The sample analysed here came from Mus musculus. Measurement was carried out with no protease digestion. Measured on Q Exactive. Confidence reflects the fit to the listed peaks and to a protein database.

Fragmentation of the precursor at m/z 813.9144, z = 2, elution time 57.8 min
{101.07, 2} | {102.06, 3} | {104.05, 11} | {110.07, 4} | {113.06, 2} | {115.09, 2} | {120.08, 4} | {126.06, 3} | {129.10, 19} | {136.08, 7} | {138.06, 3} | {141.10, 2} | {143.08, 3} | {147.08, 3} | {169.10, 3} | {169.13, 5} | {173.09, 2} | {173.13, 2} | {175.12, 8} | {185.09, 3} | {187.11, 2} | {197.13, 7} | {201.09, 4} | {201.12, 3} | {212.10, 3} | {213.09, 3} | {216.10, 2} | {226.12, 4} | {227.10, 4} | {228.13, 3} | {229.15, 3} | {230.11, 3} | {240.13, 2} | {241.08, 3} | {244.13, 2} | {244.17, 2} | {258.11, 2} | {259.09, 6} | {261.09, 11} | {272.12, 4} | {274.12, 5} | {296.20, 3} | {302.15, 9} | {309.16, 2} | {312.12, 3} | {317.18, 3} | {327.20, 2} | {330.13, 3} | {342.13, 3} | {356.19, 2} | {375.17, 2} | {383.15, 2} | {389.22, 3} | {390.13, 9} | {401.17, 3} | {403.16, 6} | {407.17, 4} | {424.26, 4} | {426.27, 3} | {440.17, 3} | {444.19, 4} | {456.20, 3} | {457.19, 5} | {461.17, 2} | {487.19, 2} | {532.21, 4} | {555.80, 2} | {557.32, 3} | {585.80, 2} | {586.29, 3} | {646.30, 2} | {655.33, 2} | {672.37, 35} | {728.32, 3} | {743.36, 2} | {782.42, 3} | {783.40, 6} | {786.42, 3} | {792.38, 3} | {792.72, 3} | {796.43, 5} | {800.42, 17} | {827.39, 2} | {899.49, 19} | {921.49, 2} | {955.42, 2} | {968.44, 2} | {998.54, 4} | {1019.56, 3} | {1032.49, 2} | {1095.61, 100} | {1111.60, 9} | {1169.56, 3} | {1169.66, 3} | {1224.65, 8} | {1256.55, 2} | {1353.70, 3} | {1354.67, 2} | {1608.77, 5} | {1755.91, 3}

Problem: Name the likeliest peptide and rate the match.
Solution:
* AAMEEPVVQPSVVDR (almost certain)

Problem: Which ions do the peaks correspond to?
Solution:
1095.61	y10
672.37	y6
899.49	y8
800.42	y7
104.05	Imm-M
261.09	int ME
390.13	int MEE
175.12	y1
1224.65	y11
197.13	int PV
403.16	b4
259.09	int EE
783.40	y7-NH3
169.13	int PV-CO
274.12	b3
226.12	int QP
424.26	int PVVQ
227.10	int EP
532.21	b5
389.22	y3
169.10	int SV-H2O
241.08	int EE-H2O
143.08	b2
728.32	b7
1353.70	y12
782.42	y7-H2O
102.06	Imm-E
228.13	int VQ
296.20	int PVV
185.09	int PS
187.11	int SV
115.09	a2
461.17	int AMEE
655.33	y6-NH3
375.17	a4
327.20	int VVQ
487.19	int MEEP
827.39	b8

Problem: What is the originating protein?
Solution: Perilipin-3 (Plin3, Q9DBG5), residues 14 to 28.